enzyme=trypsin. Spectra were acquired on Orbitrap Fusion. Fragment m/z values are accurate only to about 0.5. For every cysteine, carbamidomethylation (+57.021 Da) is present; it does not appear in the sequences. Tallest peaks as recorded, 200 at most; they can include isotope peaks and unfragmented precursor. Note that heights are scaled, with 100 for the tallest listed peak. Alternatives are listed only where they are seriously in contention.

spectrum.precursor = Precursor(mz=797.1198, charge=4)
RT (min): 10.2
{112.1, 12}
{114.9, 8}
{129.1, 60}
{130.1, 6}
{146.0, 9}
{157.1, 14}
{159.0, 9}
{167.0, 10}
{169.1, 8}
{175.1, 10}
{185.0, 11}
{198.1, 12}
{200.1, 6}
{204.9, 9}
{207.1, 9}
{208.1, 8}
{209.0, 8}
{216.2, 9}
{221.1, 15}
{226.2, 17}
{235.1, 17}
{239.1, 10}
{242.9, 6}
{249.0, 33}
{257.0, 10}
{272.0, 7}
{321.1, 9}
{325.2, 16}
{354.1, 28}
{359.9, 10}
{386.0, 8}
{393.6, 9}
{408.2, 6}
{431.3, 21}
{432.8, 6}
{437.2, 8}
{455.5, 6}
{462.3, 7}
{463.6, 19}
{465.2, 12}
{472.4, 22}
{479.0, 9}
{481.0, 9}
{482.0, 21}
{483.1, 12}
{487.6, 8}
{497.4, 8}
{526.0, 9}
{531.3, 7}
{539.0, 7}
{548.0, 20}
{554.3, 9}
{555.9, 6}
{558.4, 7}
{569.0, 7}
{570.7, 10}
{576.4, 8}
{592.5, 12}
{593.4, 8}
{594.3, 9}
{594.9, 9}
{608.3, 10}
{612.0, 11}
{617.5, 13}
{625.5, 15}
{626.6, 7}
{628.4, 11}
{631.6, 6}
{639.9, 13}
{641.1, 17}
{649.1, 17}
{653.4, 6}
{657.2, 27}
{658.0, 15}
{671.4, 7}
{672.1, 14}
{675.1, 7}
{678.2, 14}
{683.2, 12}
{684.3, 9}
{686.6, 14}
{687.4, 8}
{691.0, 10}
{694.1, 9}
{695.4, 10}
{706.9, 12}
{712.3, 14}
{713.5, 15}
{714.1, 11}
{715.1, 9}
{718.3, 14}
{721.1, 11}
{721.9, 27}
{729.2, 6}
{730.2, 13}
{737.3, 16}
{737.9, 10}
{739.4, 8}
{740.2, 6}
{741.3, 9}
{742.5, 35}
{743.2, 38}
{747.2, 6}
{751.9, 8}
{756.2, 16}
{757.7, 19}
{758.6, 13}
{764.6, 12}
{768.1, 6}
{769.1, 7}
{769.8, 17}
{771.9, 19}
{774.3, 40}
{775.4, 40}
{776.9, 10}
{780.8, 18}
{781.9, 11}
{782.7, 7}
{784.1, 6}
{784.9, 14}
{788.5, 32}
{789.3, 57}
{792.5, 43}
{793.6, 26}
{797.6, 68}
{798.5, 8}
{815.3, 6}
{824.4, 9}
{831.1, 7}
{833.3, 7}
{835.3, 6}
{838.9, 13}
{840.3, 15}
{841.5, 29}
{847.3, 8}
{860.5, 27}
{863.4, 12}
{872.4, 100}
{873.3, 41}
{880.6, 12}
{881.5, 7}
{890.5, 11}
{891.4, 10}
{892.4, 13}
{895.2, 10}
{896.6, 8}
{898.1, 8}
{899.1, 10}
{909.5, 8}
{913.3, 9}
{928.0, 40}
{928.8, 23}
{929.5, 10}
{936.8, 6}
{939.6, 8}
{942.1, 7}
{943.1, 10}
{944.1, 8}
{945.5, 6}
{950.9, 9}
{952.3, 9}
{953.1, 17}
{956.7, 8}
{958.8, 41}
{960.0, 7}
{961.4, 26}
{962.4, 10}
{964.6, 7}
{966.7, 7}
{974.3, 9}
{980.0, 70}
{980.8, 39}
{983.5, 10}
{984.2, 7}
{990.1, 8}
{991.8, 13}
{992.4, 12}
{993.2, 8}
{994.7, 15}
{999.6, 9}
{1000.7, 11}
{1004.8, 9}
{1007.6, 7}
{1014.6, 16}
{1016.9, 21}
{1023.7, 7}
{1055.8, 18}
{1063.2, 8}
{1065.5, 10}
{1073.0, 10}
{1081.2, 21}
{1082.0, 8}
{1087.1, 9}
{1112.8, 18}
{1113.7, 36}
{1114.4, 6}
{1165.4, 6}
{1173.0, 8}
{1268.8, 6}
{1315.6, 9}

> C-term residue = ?
Lysine, i.e. K.

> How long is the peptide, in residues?
31 residues in total.

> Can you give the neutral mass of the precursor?
That works out to 3184.450 Da: (m/z − 1.00728) × 4.

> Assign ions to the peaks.
y3: 321.1
y7: 683.2
y16^2: 774.3
y18^2: 872.4
y20^2: 1000.7
y22^3: 742.5
y29^3: 980.0
b2: 249.0
b6: 608.3
b8: 833.3
b9: 961.4
y1-H2O: 129.1
a2: 221.1
b9 iso1: 962.4

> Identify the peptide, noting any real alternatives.
M[Oxidation]TSGSKPQQPQQQPVPHPSASNSSASGM[Oxidation]SSK (99%)

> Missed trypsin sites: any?
No missed sites.

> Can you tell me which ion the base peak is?
Identity of m/z 872.4: y18^2 - the last 18 residues (PVPHPSASNSSASGMSSK), charge 2+.